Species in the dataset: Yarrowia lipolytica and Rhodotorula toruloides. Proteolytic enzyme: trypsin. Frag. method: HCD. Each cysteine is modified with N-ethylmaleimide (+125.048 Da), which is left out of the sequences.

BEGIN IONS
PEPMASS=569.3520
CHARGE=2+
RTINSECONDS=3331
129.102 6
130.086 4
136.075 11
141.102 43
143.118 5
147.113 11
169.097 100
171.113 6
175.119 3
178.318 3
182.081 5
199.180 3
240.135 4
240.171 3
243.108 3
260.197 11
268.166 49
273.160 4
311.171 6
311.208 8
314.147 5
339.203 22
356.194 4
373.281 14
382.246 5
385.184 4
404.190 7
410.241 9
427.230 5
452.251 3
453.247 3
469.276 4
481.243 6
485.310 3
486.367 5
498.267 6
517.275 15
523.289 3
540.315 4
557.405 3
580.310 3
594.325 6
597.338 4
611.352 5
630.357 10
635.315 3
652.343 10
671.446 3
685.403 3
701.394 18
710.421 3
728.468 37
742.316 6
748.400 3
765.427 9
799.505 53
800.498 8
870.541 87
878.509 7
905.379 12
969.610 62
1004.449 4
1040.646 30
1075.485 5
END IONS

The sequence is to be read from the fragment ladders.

The precursor's neutral mass is 1136.689 Da, given m/z 569.3520 and charge 2+.

y series from the C-terminal end, starting value H2O + H+ (19.018):
y1 147.113: +128.095 = K
y2 260.197: +113.084 = L/I
y3 373.281: +113.084 = L/I
y4 486.367: +113.086 = L/I
y5 557.405: +71.038 = A
y6 671.446: +114.041 = N
y7 728.468: +57.022 = G
y8 799.505: +71.037 = A
y9 870.541: +71.036 = A
y10 969.610: +99.069 = V
y11 1040.646: +71.036 = A
From the last y ion to the whole peptide (MH+): 97.05 = P

In the b series, reading runs from the N-terminus and begins at a proton (1.007):
b2 169.097: +168.090 = a gap that could be A + P
b3 268.166: +99.069 = V
b4 339.203: +71.037 = A
b5 410.241: +71.038 = A
b(n) 652.343: +242.102 = a gap that could be N + Q
b(n) 765.427: +113.084 = L/I
b(n) 878.509: +113.082 = L/I
Beyond the last b ion, up to the whole peptide (MH+, less water): 241.18 = a gap that could be K + L/I

The peptide that matches is PAVAAGNAIIIK, with a calculated mass of 1136.692 Da. Caveat: nothing in these steps tells L from I.

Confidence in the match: 0.99
Ion assignments: y1 at 147.11, y2 at 260.20, y3 at 373.28, y4 at 486.37, y5 at 557.41, y6 at 671.45, y7 at 728.47, y8 at 799.51, y9 at 870.54, y10 at 969.61, y10(2+) at 485.31, y11 at 1040.65, b2 at 169.10, b3 at 268.17, b4 at 339.20, b5 at 410.24, b8 at 652.34, b9 at 765.43, b10 at 878.51, y1-18 at 129.10, y1-17 at 130.09, b8-17 at 635.32, b9-17 at 748.40, a2 at 141.10, a3 at 240.17, a4 at 311.21, a5 at 382.25, int AV-28 at 143.12, int AV at 171.11, int AGN at 243.11, int AAGN at 314.15, int GNAI at 356.19